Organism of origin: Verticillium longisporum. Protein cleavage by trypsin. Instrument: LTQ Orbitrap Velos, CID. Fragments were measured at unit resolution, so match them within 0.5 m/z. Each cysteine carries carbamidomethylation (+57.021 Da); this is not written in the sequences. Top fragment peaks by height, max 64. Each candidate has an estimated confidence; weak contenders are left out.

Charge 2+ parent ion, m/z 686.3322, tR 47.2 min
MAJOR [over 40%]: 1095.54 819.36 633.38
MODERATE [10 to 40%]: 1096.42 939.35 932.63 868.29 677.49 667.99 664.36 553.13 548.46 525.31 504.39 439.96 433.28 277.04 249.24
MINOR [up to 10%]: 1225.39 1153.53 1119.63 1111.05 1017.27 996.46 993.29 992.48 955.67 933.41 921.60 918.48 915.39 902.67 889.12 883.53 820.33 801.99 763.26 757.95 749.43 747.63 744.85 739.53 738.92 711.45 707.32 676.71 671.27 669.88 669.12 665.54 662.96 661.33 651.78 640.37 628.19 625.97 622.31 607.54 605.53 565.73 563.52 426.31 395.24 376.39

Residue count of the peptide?
A total of 12 residues.

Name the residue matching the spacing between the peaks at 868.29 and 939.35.
The separation is 71.06, consistent with alanine (A) at residue mass 71.04.

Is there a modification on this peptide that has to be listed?
No reportable modification.

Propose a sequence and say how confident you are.
1. YLYLWEAGGGDK | 0.99

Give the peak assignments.
a2 (249.24), b2 (277.04), y5 (433.28), b3 (439.96), y6 (504.39), a4 (525.31), y10++ (548.46), b4 (553.13), y7 (633.38), parent-H2O++ (677.49), a5 (711.45), b5 (739.53), y8 (819.36), y8 M+1 (820.33), b6 (868.29), y9-NH3 (915.39), y9 (932.63), b7 (939.35), b8 (996.46), y10 (1095.54), y10 M+1 (1096.42), b11 (1225.39)

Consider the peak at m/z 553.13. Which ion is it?
m/z 553.13, ion b4, the first 4 residues (YLYL), charge 1+.

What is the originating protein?
Uncharacterized protein (BN1708_013888, A0A0G4LQD8), residues 46 to 57; number of other genes with the same peptide: 2.

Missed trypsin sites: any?
None were missed.